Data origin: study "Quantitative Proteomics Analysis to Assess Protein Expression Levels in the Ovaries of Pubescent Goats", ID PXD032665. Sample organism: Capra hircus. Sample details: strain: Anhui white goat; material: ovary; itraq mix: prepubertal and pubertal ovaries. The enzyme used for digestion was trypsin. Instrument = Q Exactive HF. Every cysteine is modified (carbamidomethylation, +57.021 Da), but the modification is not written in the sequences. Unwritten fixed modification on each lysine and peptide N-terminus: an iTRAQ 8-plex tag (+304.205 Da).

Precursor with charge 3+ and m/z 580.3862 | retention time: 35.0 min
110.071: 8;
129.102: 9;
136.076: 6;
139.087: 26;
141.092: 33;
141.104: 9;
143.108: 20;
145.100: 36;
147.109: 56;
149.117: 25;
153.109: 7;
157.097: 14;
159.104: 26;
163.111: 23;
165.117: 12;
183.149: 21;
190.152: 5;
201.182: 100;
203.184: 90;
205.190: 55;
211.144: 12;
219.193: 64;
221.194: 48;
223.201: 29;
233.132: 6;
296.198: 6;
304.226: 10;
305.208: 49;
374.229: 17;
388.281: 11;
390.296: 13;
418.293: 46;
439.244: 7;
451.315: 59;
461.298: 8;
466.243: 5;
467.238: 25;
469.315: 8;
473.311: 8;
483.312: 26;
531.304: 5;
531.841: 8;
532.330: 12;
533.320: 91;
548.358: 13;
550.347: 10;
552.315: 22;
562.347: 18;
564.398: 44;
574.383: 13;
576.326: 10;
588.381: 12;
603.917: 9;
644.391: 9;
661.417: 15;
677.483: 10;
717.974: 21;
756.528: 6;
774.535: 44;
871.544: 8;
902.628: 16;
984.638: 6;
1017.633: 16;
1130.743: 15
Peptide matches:
1. IDKPILK [medium]
2. LDKPLLK [very low]
Peak labels (top candidate):
533.320: b2+
451.315: y1+
305.208: tag ion
418.293: b1+
774.535: y4+
564.398: y2+
483.312: b3++
574.383: parent-H2O+++
390.296: a1+
588.381: b5++
677.483: y3+
603.917: y5++
531.841: b4++
756.528: y4-H2O+